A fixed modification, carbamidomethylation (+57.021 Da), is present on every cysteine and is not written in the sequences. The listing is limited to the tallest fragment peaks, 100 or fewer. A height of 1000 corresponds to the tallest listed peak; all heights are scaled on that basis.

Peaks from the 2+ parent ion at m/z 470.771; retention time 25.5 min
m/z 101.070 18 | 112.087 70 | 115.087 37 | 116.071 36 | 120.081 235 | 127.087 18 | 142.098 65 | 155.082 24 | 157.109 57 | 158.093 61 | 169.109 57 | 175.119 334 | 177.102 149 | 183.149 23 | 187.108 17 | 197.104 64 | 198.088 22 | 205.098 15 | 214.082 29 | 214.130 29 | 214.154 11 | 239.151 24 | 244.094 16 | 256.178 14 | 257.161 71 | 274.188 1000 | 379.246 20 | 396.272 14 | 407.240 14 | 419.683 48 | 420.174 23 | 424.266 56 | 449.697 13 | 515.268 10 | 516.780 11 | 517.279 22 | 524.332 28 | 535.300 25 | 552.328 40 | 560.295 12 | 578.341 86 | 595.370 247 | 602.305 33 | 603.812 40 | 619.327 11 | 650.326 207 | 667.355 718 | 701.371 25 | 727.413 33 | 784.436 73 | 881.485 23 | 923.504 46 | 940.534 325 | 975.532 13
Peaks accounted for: 101.070 [Imm-Q]; 112.087 [Imm-R-NH3]; 127.087 [internal-GP-CO]; 155.082 [internal-GP]; 157.109 [y1-H2O]; 158.093 [y1-NH3]; 175.119 [y1]; 197.104 [b2-NH3]; 214.130 [b2]; 244.094 [internal-QD]; 256.178 [y2-H2O]; 257.161 [y2-NH3]; 274.188 [y2]; 396.272 [a4]; 407.240 [b4-NH3]; 424.266 [b4]; 517.279 [y4]; 524.332 [a5]; 535.300 [b5-NH3]; 552.328 [b5]; 650.326 [b6-NH3]; 667.355 [b6]; 727.413 [y6]; 784.436 [y7]; 940.534 [precursor]
Top candidate: RGPLQDVR
Confidence in the match: 0.99
PTMs: none | Chemical formula: C39H69N15O12 | Matched intensity: 71% | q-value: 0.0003 | Precursor neutral mass: 939.527 Da | Stretches of unproven order: P3-L4

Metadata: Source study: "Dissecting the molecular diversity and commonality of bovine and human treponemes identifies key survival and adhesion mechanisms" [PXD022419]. Conditions of this sample: material: cell pellet. Proteins were digested with trypsin. Run on Q Exactive.